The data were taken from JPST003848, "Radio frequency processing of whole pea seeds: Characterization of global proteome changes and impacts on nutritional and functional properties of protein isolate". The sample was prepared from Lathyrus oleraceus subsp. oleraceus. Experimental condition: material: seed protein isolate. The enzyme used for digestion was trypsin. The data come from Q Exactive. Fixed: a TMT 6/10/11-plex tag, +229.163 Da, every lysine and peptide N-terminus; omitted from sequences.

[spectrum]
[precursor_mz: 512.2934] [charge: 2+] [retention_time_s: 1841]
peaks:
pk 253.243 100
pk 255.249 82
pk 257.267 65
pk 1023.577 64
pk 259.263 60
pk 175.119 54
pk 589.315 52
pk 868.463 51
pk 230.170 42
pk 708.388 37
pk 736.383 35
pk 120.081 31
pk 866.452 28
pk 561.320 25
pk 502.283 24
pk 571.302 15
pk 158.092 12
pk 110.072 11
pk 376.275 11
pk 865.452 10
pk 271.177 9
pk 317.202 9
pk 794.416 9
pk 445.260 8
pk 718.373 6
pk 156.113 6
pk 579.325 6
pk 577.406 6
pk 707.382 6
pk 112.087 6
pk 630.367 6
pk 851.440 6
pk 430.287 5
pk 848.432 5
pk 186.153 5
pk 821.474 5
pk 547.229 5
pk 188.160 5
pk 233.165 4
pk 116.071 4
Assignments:
mz,ion
112.087,imm(R-NH3)
120.081,imm(F)
158.092,y1-NH3
175.119,y1
230.170,whole tag
271.177,y2-NH3
317.202,b1
445.260,b2
502.283,b3
561.320,y5-H2O
571.302,b4-H2O
579.325,y5
589.315,b4
707.382,y6
708.388,a5
718.373,b5-H2O
736.383,b5
1023.577,prec
Proposed sequence: SQGSFLR (prob. 0.99)
Modifications: only the fixed ones
Error: +1.0 ppm
Explained intensity: 47%
Bonds covered: 6 of 6
Residues the ladder does not order: none